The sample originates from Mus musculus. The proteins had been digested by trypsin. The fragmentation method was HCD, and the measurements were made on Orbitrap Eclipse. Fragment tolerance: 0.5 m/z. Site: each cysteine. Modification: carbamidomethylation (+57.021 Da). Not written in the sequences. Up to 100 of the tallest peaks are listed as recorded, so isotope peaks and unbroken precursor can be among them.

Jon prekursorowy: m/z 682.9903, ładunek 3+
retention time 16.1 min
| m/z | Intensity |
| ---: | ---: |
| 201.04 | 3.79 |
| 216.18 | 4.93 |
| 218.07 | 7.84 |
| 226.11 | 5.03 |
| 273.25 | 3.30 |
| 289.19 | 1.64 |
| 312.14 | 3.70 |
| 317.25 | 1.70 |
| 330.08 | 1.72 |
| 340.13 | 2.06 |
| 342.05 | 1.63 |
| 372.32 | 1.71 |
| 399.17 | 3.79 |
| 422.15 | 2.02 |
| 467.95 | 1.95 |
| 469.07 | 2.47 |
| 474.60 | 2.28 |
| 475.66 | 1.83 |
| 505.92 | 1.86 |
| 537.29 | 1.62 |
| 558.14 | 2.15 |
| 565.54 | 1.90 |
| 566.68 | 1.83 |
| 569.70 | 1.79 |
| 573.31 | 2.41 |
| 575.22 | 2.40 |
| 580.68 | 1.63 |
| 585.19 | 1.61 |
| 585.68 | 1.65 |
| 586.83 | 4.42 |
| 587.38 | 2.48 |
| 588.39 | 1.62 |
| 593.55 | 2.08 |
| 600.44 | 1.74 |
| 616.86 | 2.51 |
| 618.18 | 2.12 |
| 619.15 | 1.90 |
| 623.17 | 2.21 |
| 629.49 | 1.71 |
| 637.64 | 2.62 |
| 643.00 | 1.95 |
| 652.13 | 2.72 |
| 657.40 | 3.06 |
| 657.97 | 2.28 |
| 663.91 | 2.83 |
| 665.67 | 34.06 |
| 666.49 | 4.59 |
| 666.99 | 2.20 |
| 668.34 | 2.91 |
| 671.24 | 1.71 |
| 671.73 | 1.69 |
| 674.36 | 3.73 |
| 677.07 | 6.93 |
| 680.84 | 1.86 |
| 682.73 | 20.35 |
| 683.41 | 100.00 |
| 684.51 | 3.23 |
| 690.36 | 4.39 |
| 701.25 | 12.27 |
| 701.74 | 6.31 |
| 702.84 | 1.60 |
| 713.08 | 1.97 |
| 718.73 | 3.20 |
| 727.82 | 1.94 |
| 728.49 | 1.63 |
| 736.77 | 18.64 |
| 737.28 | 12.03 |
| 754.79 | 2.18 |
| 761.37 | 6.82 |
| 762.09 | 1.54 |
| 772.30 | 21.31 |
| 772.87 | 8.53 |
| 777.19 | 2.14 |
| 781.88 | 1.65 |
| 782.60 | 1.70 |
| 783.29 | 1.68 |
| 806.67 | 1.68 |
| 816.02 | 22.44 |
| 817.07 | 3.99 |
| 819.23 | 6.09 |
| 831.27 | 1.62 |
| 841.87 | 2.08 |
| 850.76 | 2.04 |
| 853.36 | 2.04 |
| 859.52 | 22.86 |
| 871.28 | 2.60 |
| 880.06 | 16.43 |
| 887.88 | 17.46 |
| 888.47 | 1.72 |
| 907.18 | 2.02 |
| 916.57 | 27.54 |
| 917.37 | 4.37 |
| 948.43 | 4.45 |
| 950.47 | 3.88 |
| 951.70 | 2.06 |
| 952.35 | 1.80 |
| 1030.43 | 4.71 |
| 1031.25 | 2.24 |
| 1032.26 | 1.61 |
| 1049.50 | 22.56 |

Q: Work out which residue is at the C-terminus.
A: Arginine, R.

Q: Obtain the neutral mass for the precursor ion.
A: By the relation M = (m/z − 1.00728) × 3, M is 2045.949 Da.

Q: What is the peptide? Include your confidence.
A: SGAGGSSAAAGSRPGDGGSLGSGAR
Conf.: 0.99

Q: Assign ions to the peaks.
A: y9 (761.37), y12 (1030.43), y15^2+ (665.67), y16^2+ (701.74), y17^2+ (736.77), y18^2+ (772.30), y19^2+ (816.02), y20^2+ (859.52), y21^2+ (887.88), y22^2+ (916.57), b3 (216.18), b4 (273.25), b5 (330.08), b8 (575.22), b5-H2O (312.14), b6-H2O (399.17), parent-H2O^3+ (677.07), y12 isotope (1031.25)

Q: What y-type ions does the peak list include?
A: y9, y12, y15, y16, y17, y18, y19, y20, y21 and y22.

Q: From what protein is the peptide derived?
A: Protein CDV3 (Cdv3, Q4VAA2), residues 33 to 57.

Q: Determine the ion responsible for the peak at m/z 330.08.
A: The signal at m/z 330.08 corresponds to b5, namely the first 5 residues (SGAGG), charge 1+.